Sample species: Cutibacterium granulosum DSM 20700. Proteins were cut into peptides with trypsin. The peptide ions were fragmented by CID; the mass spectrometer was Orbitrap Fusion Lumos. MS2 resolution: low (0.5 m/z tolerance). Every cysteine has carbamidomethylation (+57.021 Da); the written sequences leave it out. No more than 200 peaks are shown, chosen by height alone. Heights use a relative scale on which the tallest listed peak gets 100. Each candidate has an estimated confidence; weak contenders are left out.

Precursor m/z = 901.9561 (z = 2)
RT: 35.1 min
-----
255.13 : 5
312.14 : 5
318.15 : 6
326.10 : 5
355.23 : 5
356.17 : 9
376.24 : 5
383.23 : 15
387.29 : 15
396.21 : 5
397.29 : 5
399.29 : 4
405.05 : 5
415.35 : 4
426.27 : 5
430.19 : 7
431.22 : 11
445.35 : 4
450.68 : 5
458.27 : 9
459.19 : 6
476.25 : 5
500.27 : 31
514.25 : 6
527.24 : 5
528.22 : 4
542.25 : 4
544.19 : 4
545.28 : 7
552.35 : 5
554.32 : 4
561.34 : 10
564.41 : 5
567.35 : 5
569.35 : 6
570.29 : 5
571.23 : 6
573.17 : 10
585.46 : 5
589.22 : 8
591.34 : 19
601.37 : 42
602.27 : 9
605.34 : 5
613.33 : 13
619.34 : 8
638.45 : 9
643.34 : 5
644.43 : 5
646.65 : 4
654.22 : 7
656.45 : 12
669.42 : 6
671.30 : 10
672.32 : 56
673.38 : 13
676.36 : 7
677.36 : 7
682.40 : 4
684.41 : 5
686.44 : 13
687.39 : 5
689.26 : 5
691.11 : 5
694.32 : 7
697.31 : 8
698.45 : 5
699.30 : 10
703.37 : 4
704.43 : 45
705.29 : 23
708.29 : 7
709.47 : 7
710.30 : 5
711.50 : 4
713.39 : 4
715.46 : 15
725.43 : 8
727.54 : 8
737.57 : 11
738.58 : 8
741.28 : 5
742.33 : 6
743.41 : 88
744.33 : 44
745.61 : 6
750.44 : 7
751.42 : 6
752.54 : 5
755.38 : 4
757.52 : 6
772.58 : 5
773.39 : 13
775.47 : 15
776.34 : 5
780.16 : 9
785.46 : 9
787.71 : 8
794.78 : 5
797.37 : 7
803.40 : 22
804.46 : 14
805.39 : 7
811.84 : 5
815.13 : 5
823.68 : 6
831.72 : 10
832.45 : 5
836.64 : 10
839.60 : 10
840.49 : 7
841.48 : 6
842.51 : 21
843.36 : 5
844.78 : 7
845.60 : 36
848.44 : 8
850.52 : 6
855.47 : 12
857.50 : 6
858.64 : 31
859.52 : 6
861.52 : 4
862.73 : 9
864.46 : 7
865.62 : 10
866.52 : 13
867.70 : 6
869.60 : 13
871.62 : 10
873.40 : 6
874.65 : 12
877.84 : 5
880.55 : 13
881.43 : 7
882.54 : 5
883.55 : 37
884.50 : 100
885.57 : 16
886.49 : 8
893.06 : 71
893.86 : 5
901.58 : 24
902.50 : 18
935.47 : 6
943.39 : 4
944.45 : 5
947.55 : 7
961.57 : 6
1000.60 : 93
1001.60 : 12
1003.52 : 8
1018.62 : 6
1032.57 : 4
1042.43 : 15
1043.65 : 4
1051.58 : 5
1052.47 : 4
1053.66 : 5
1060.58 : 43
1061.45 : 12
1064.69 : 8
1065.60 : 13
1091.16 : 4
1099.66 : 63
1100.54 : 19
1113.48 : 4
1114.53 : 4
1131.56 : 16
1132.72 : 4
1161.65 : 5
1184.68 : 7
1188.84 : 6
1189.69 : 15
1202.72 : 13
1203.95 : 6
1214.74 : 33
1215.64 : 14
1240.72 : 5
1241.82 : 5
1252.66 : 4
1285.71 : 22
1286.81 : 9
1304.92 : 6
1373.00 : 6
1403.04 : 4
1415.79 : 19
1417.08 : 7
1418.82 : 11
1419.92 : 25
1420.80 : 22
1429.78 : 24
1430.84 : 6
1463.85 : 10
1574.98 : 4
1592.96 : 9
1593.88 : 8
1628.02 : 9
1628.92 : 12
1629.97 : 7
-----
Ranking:
1. LPYGSADVTGVAATTSHR (high)
Mods: none
Formula: C77H123N23O27
Intensity explained: 46%
Bonds covered: 16 of 17
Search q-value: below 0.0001
Source protein: Uncharacterized protein (H641_03003, U1FE55)
Residues: 250-267
Protein's organism: Cutibacterium granulosum
Residues whose order the peaks leave open: T9-G10
Annotated peaks:
| m/z | ion |
|---|---|
| 312.14 | y(2) |
| 399.29 | y(3) |
| 500.27 | y(4) |
| 601.37 | y(5) |
| 672.32 | y(6) |
| 743.41 | y(7) |
| 842.51 | y(8) |
| 1000.60 | y(10) |
| 1099.66 | y(11) |
| 1214.74 | y(12) |
| 1285.71 | y(13) |
| 1429.78 | y(15) |
| 715.46 | y(15)++ |
| 1592.96 | y(16) |
| 845.60 | y(17)++ |
| 431.22 | b(4) |
| 589.22 | b(6) |
| 704.43 | b(7) |
| 803.40 | b(8) |
| 961.57 | b(10) |
| 1060.58 | b(11) |
| 1131.56 | b(12) |
| 1202.72 | b(13) |
| 1628.92 | b(17) |
| 725.43 | y(7)-H2O |
| 356.17 | b(3)-H2O |
| 686.44 | b(7)-H2O |
| 785.46 | b(8)-H2O |
| 1184.68 | b(13)-H2O |
| 561.34 | a(6) |
| 676.36 | a(7) |
| 775.47 | a(8) |
| 893.06 | precursor-H2O++ |
| 602.27 | y(5) 13C |
| 673.38 | y(6) 13C |
| 687.39 | b(7)-H2O 13C |
| 705.29 | b(7) 13C |
| 744.33 | y(7) 13C |
| 804.46 | b(8) 13C |
| 843.36 | y(8) 13C |
| 1001.60 | y(10) 13C |
| 1061.45 | b(11) 13C |
| 1100.54 | y(11) 13C |
| 1132.72 | b(12) 13C |
| 1215.64 | y(12) 13C |
| 1286.81 | y(13) 13C |
| 1430.84 | y(15) 13C |
| 1593.88 | y(16) 13C |
| 1629.97 | b(17) 13C |